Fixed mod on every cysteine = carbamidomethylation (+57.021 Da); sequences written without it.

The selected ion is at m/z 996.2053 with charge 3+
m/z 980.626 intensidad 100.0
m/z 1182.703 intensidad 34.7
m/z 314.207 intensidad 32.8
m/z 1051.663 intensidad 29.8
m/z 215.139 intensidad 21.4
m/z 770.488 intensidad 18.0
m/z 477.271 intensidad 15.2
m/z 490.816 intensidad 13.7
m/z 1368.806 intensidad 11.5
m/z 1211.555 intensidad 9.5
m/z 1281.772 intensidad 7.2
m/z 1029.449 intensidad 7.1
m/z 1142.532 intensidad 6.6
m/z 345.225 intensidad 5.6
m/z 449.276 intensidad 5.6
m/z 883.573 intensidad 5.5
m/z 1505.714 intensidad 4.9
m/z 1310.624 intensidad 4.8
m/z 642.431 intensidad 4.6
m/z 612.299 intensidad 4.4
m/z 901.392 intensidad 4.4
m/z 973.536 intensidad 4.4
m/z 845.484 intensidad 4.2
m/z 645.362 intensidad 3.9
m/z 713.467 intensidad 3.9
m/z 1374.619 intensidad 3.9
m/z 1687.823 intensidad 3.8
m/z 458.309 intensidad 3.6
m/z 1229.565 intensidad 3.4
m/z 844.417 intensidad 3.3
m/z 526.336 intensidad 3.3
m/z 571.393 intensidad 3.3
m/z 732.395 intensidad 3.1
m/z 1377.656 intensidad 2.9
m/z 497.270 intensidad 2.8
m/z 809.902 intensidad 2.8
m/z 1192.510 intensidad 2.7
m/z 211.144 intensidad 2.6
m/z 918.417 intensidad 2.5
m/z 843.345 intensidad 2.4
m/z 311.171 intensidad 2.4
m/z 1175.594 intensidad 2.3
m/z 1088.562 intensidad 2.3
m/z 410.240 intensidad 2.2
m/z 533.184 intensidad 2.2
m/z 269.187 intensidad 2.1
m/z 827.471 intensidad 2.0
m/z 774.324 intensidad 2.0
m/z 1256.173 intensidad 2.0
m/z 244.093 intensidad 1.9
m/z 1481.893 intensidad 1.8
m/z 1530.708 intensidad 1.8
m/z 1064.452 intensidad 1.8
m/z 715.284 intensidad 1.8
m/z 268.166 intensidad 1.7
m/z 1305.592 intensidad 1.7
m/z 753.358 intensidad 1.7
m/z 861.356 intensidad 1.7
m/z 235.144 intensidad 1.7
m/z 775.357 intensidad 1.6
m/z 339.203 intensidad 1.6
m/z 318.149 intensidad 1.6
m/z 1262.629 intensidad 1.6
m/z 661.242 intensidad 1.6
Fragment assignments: 345.225 is y3 | 458.309 is y4 | 571.393 is y5 | 642.431 is y6 | 713.467 is y7 | 770.488 is y8 | 883.573 is y9 | 980.626 is y10 | 490.816 is y10^2 | 1051.663 is y11 | 526.336 is y11^2 | 1182.703 is y12 | 1281.772 is y13 | 1368.806 is y14 | 1481.893 is y15 | 215.139 is b2 | 314.207 is b3 | 477.271 is b4 | 645.362 is b6 | 732.395 is b7 | 845.484 is b8 | 973.536 is b9 | 1088.562 is b10 | 1175.594 is b11 | 1262.629 is b12 | 1377.656 is b13 | 1505.714 is b14 | 827.471 is b8-H2O | 1687.823 is b16-H2O | 449.276 is a4 | 211.144 is internal PL | 244.093 is internal QD | 268.166 is internal PLG | 318.149 is internal SVM | 339.203 is internal APLG | 410.240 is internal PLGAA | 497.270 is internal PASLQ | 612.299 is internal PASLQD
Plausible peptides:
- TLVYPASLQDSSDQLSVMAPLGAALLGLR	0.99
Theoretical neutral mass: 2985.5845 Da | Error: +3.2 ppm | Intensity explained: 83% | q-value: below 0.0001 | Organism: Photorhabdus laumondii | Residues whose order the peaks leave open: T1-L2, P5-A6, G27-R29

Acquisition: The biological material was derived from Photorhabdus laumondii. Proteins were cut into peptides with trypsin. Run on Q Exactive.